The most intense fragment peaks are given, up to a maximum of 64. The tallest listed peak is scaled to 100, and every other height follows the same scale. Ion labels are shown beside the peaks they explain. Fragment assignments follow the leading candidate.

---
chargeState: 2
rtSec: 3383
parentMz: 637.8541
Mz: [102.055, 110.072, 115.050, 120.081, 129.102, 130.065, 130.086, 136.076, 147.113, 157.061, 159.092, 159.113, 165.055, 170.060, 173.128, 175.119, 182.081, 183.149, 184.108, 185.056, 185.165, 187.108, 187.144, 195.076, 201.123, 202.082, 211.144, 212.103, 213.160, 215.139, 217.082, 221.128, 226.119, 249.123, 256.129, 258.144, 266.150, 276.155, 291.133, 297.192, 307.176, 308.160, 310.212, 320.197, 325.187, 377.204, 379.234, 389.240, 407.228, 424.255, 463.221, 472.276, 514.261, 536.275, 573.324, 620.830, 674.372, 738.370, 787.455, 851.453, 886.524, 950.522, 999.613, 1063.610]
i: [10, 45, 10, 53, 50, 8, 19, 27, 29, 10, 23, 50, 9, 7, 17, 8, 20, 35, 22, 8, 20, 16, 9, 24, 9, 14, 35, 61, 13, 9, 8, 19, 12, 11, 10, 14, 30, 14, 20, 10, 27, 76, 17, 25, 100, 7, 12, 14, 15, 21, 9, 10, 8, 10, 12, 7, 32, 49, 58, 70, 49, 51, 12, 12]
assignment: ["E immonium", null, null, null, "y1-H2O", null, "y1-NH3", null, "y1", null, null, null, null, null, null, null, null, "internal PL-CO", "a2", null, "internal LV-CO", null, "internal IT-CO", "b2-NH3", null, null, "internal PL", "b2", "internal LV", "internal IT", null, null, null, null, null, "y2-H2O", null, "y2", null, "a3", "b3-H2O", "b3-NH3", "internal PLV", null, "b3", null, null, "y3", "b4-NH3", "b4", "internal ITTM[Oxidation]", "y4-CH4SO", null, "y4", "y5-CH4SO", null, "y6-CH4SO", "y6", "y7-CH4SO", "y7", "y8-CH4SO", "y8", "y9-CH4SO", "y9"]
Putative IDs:
#1 NPLVITTM[Oxidation]LEK: 0.99
Mods: oxidation on M8 | Elemental formula: C56H99N13O18S | Calculated mass: 1273.6952 Da | Explained intensity: 67% | Bonds covered: 8 of 10 | Species: Drosophila melanogaster

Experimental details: This one is from Drosophila melanogaster. The enzyme used for digestion was trypsin. These are HCD spectra acquired on Q Exactive.